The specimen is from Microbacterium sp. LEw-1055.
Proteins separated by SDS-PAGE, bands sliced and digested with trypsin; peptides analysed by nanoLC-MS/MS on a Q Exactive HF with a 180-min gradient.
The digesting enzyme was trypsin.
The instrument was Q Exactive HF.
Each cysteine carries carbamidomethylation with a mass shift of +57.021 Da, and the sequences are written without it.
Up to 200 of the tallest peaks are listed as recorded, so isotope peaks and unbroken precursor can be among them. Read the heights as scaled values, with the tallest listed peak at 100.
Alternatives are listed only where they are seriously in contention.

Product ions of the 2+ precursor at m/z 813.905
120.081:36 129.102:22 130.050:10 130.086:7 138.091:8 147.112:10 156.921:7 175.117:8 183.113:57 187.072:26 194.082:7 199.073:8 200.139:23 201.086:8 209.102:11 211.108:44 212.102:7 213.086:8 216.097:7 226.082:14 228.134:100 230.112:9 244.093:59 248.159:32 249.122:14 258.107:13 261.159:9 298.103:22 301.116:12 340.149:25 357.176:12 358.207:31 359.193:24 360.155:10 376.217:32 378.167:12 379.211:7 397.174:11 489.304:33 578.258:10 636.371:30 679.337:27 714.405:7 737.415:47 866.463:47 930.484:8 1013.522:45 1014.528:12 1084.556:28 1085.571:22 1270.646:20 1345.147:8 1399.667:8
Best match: LNEGEAFETFLQTK
Probability correct: 0.99
Modified residues: none
Chemical formula: C73H111N17O25
Calculated monoisotopic mass: 1625.7937 Da
Bond coverage: 11 of 13
Precursor neutral mass: 1625.795 Da
Residues whose order the peaks leave open: L1-N2, G4-E5
Peak identities:
m/z 120.081: imm. F
m/z 129.102: y1-H2O+
m/z 130.086: y1-NH3+
m/z 147.112: y1+
m/z 187.072: internal EG
m/z 200.139: a2+
m/z 201.086: internal EA
m/z 211.108: b2-NH3+
m/z 212.102: internal QT-H2O
m/z 216.097: internal NE-CO
m/z 226.082: internal NE-H2O
m/z 228.134: b2+
m/z 230.112: internal QT
m/z 244.093: internal NE
m/z 248.159: y2+
m/z 249.122: internal TF
m/z 258.107: internal GEA
m/z 261.159: internal FL
m/z 301.116: internal NEG
m/z 340.149: b3-NH3+
m/z 357.176: b3+
m/z 358.207: y3-H2O+
m/z 359.193: y3-NH3+
m/z 360.155: internal FET-H2O
m/z 376.217: y3+
m/z 378.167: internal FET
m/z 397.174: b4-NH3+
m/z 489.304: y4+
m/z 636.371: y5+
m/z 737.415: y6+
m/z 866.463: y7+
m/z 1013.522: y8+
m/z 1014.528: y8+ 13C
m/z 1084.556: y9+
m/z 1270.646: y11+
m/z 1399.667: y12+